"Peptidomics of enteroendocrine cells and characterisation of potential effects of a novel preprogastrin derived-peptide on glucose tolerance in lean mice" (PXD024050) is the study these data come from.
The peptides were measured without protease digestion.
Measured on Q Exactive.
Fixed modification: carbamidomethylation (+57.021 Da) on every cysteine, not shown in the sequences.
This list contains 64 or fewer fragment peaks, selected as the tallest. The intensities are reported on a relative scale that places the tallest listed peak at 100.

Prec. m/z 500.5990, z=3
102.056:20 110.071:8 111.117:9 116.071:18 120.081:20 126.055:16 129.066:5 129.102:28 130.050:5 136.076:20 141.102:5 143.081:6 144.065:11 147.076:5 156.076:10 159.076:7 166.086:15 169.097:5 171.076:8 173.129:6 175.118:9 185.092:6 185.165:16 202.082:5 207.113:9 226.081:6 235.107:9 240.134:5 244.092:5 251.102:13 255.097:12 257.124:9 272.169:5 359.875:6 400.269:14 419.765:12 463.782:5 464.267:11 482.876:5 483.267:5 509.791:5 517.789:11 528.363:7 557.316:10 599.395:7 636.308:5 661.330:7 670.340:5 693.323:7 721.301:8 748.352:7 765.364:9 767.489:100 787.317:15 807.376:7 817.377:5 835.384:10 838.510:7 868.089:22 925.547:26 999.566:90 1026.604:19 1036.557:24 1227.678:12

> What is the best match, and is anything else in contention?
(+42.01)-TENSTSAPAAKPKR
Probability correct: 99%

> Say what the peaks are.
175.12 is y1, 400.27 is y3, 528.36 is y4, 599.40 is y5, 767.49 is y7, 838.51 is y8, 419.77 is y8(2+), 925.55 is y9, 1026.60 is y10, 557.32 is y11(2+), 1227.68 is y12, 144.07 is b1, 670.34 is y13-NH3(2+), 255.10 is b2-H2O, 116.07 is a1, 240.13 is internal APA, 102.06 is immonium E

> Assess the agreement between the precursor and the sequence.
Since the calculated m/z is 500.5986, the error works out to +0.8 ppm.

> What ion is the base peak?
It is y7 at m/z 767.489: the last 7 residues (PAAKPKR), charge 1+.

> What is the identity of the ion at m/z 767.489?
m/z 767.489 = y7; the last 7 residues (PAAKPKR), charge 1+.

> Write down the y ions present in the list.
y1, y3, y4, y5, y7, y8, y9, y10, y11 and y12.